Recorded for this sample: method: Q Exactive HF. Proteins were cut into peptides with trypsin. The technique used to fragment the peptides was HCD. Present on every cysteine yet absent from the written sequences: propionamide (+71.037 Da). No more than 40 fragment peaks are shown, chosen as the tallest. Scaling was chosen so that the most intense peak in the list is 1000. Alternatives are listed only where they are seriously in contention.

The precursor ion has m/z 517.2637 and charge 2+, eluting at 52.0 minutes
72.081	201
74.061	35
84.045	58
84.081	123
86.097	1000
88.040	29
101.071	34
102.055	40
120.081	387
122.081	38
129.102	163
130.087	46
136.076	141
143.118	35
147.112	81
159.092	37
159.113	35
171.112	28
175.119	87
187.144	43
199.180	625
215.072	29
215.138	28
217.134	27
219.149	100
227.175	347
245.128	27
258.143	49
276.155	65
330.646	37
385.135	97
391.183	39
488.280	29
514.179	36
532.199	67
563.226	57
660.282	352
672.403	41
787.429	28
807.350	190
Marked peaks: 147.112 = y1, 276.155 = y2, 391.183 = y3, 563.226 = y5, 660.282 = y6, 330.646 = y6++, 807.350 = y7, 227.175 = b2, 129.102 = y1-H2O, 130.087 = y1-NH3, 258.143 = y2-H2O, 199.180 = a2, 217.134 = internal FP-CO, 245.128 = internal FP, 385.135 = internal PGDD, 514.179 = internal PGDDE, 84.045 = E-H2O immonium, 84.081 = K-NH3 immonium, 86.097 = L/I immonium, 88.040 = D immonium, 102.055 = E immonium, 120.081 = F immonium
Sequence: IIFPGDDEK - 99%
Mods: none
Calculated monoisotopic mass: 1032.5128 Da
Explained intensity: 79%
Cleavages seen: 6 of 8
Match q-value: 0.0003
Protein match: Carbamoyl-phosphate synthase small subunit N-terminal domain-containing protein (PANT1444_LOCUS1871, A0A7S0H7A4)
Stretches of unproven order: G5-D6